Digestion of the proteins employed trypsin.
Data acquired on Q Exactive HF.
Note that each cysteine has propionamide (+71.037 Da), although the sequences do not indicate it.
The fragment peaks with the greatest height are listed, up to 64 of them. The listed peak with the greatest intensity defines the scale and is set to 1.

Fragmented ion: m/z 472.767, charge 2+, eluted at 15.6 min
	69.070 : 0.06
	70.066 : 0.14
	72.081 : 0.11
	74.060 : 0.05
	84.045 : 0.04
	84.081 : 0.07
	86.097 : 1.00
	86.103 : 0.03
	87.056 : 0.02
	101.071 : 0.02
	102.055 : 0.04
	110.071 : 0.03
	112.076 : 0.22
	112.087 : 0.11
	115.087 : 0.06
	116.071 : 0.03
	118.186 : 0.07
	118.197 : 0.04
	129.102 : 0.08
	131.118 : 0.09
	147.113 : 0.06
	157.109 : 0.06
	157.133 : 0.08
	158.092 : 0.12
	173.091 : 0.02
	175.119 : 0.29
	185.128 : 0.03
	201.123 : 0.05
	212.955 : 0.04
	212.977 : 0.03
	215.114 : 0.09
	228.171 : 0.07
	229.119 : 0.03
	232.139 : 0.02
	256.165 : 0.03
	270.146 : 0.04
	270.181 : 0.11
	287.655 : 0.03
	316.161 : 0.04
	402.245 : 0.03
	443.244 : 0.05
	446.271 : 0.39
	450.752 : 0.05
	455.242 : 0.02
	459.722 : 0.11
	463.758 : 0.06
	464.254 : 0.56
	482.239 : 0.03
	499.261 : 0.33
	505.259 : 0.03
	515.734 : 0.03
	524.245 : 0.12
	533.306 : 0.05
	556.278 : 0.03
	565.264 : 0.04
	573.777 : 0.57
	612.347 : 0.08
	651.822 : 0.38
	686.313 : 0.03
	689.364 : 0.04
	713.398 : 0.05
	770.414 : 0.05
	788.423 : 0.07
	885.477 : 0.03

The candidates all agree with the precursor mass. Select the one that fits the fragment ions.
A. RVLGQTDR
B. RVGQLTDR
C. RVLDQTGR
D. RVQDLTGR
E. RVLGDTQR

Answer: D, RVQDLTGR.

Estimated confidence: 0.99
Assignments: 72.081 immonium V | 74.060 immonium T | 84.045 immonium Q-NH3 | 86.097 immonium L/I | 101.071 immonium Q | 112.087 immonium R-NH3 | 157.109 y1-H2O | 158.092 y1-NH3 | 175.119 y1 | 201.123 int. DL-CO | 215.114 y2-NH3 | 229.119 int. DL | 232.139 y2 | 316.161 y3-NH3 | 446.271 y4 | 463.758 parent-H2O(2+) | 464.254 parent-NH3(2+) | 482.239 b4-NH3 | 499.261 b4 | 612.347 b5 | 689.364 y6 | 713.398 b6 | 770.414 b7 | 788.423 y7